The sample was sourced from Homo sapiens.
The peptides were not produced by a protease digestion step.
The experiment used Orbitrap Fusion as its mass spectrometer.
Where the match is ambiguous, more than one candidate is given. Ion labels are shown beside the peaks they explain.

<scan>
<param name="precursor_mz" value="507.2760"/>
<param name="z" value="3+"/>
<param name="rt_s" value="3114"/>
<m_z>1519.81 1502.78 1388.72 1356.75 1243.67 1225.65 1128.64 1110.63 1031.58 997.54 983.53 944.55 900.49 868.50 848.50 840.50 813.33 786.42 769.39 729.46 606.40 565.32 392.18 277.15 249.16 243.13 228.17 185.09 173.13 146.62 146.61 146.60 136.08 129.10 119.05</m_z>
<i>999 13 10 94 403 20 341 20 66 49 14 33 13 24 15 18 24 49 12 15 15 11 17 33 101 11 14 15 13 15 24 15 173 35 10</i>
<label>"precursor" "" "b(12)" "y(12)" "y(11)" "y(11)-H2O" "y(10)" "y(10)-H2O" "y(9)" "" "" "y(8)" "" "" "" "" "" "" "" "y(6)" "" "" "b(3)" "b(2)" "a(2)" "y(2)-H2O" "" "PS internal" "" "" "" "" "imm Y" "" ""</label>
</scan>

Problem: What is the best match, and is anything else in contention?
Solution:
1) YLDPSSQKRAIEL [99%]

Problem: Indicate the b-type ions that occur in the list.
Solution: b2, b3 and b12.

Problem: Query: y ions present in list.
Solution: y6, y8, y9, y10, y11 and y12.

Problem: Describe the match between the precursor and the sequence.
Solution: The computed m/z is 507.2753; the error is therefore +1.3 ppm.